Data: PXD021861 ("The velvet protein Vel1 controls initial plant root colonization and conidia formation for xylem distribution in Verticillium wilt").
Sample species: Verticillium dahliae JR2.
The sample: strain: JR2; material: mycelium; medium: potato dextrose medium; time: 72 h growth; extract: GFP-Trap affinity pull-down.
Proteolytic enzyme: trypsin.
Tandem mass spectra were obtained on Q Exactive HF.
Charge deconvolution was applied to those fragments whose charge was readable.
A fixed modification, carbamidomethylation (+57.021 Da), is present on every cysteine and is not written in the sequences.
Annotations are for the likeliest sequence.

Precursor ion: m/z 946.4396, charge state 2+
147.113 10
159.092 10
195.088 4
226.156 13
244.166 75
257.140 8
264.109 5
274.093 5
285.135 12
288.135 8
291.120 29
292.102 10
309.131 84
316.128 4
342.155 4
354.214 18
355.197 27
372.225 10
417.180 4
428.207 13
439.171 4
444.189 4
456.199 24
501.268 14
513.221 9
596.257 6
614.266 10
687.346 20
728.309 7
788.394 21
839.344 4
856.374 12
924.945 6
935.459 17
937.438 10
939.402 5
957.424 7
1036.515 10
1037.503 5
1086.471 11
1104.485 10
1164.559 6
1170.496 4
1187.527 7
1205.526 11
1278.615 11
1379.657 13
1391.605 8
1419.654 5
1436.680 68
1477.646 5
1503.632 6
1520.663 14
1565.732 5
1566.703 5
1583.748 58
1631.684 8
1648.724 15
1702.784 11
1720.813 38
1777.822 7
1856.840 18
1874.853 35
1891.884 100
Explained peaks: y1 at 147.113, y2 at 244.166, y3 at 372.225, y4 at 501.268, y5 at 687.346, y6 at 788.394, y7 at 935.459, y8 at 1036.515, y9 at 1164.559, y10 at 1278.615, y11 at 1379.657, y12 at 1436.680, y13 at 1583.748, y14 at 1720.813, y15 at 1777.822, b3 at 309.131, b4 at 456.199, b5 at 513.221, b6 at 614.266, b7 at 728.309, b8 at 856.374, b9 at 957.424, b10 at 1104.485, b11 at 1205.526, b12 at 1391.605, b13 at 1520.663, b14 at 1648.724, y2-18 at 226.156, y3-18 at 354.214, y3-17 at 355.197, y12-17 at 1419.654, y13-18 at 1565.732, y13-17 at 1566.703, y14-18 at 1702.784, b3-18 at 291.120, b3-17 at 292.102, b4-17 at 439.171, b6-18 at 596.257, b8-17 at 839.344, b9-18 at 939.402, b10-18 at 1086.471, b11-18 at 1187.527, b13-17 at 1503.632, b14-17 at 1631.684, a4 at 428.207, p-18(2+) at 937.438, p at 1891.884, internal GH at 195.088, internal HF-28 at 257.140, internal HF at 285.135, internal TW at 288.135, internal WE at 316.128, internal GHF at 342.155, internal TWE at 417.180, internal WEQ at 444.189, immonium W at 159.092
Best candidate: NGHFGTNQTFTWEQPK
ID confidence: near certain, 99%
Chemical formula: C85H118N24O26
Mass error: -0.1 ppm
Bond coverage: 15 of 15
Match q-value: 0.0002
Observed mass: 1890.865 Da